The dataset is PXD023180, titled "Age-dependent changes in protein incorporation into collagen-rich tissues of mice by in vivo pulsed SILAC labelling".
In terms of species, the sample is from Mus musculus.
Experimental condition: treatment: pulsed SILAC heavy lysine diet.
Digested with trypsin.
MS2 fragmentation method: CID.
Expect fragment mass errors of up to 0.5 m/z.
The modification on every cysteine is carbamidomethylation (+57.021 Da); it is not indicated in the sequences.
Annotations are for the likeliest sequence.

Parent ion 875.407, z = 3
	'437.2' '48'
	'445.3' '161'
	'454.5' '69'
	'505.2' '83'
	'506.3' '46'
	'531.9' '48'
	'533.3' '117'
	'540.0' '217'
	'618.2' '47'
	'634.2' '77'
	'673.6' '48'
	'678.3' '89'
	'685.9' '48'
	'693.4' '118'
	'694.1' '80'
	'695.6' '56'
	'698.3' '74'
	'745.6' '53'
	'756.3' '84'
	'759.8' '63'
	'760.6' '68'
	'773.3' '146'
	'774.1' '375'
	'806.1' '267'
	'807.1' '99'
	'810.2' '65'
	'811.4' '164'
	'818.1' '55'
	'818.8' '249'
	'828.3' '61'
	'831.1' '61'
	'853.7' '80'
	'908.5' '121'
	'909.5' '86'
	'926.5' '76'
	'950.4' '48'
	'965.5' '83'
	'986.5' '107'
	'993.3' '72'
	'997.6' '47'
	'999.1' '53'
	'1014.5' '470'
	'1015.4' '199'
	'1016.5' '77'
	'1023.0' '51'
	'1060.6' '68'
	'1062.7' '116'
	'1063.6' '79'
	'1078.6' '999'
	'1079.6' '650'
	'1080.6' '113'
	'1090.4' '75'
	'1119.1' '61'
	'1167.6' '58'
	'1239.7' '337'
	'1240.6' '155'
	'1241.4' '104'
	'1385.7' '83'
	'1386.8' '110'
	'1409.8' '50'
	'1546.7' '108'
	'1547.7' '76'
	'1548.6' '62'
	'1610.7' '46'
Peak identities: y5 = 445.3 | y9 = 811.4 | y10 = 908.5 | y11 = 965.5 | y12 = 1078.6 | y12²⁺ = 540.0 | y15 = 1385.7 | y15²⁺ = 693.4 | y18 = 1610.7 | y18²⁺ = 806.1 | b8 = 773.3 | b11 = 1014.5 | b17 = 1546.7 | b17²⁺ = 774.1 | b25²⁺ = 1119.1 | b26²⁺ = 1167.6 | b28²⁺ = 1239.7 | y12-H2O = 1060.6 | b8-NH3 = 756.3 | a11 = 986.5 | y10 iso1 = 909.5 | b11 iso1 = 1015.4 | y12 iso1 = 1079.6 | b17 iso1 = 1547.7
Matches:
#1 GDRGENGSP(+15.99)GAPGAP(+15.99)GHP(+15.99)GPP(+15.99)GPVGPSGK - 0.40